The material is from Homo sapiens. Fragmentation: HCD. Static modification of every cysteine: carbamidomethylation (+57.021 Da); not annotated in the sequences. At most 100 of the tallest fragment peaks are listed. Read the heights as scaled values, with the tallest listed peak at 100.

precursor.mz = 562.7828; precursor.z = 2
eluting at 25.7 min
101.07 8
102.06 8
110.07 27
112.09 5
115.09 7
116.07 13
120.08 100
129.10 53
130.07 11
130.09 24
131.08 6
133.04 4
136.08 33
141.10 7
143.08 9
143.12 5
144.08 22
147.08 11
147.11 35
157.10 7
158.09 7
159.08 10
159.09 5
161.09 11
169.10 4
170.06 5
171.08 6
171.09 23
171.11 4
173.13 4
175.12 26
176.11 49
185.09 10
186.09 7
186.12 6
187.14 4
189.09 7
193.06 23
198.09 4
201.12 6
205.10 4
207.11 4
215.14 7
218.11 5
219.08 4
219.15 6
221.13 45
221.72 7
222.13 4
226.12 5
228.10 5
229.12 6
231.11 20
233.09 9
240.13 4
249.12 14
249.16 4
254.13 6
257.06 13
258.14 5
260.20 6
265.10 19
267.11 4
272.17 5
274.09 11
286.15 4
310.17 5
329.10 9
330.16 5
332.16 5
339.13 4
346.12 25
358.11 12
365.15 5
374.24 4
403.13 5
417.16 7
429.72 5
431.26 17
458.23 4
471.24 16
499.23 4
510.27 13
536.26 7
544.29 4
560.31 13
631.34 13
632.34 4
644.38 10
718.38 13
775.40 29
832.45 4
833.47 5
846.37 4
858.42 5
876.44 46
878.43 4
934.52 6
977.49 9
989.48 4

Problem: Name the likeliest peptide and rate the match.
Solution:
1. FTTGSAEGNIK (0.99)

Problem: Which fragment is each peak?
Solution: 147.11 y1, 260.20 y2, 374.24 y3, 431.26 y4, 560.31 y5, 631.34 y6, 718.38 y7, 775.40 y8, 876.44 y9, 977.49 y10, 249.12 b2, 129.10 y1-H2O, 130.09 y1-NH3, 429.72 y9-H2O++, 231.11 b2-H2O, 332.16 b3-H2O, 221.13 a2, 102.06 immonium E, 120.08 immonium F